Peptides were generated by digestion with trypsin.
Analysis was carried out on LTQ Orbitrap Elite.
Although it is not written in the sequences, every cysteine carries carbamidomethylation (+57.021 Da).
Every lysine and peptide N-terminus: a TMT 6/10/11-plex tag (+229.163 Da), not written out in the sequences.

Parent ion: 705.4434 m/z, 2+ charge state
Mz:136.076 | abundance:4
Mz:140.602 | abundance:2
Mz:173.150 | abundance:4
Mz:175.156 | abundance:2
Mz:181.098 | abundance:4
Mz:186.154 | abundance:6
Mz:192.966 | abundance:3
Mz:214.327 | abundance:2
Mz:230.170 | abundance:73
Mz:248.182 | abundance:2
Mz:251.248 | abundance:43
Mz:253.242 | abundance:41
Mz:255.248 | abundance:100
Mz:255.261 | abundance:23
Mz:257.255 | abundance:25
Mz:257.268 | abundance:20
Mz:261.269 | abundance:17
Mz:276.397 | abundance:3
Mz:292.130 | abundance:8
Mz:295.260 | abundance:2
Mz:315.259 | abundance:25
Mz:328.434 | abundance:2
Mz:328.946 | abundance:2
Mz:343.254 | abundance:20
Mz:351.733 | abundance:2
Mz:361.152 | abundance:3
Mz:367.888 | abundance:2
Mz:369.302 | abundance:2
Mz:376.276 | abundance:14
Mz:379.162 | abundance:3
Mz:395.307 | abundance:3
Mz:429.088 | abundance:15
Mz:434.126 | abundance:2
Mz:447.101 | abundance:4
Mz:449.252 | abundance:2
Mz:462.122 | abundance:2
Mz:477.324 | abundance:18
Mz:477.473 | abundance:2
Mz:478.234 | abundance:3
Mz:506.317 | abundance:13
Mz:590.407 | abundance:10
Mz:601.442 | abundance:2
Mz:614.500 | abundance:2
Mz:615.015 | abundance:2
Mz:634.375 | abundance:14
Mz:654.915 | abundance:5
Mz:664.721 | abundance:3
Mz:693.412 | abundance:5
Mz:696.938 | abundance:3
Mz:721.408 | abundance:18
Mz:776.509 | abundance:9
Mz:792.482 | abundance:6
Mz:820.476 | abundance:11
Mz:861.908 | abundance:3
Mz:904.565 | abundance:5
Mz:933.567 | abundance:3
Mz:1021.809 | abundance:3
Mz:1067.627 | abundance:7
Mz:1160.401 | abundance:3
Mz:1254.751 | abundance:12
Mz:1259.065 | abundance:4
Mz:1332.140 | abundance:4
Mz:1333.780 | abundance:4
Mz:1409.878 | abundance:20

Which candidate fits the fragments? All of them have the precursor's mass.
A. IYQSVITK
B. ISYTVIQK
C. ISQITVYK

Result: A, IYQSVITK. Per candidate, the matched b and y ions number 12 for A, 3 for B and 3 for C.

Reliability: confident, 99%
Annotation: 136.076 = imm(Y), 230.170 = tag ion, 315.259 = a1, 343.254 = b1, 361.152 = internal-YQS-H2O, 376.276 = y1, 379.162 = internal-YQS, 477.324 = y2, 506.317 = b2, 590.407 = y3, 634.375 = b3, 693.412 = a4, 721.408 = b4, 776.509 = y5, 792.482 = a5, 820.476 = b5, 904.565 = y6, 933.567 = b6, 1067.627 = y7, 1409.878 = p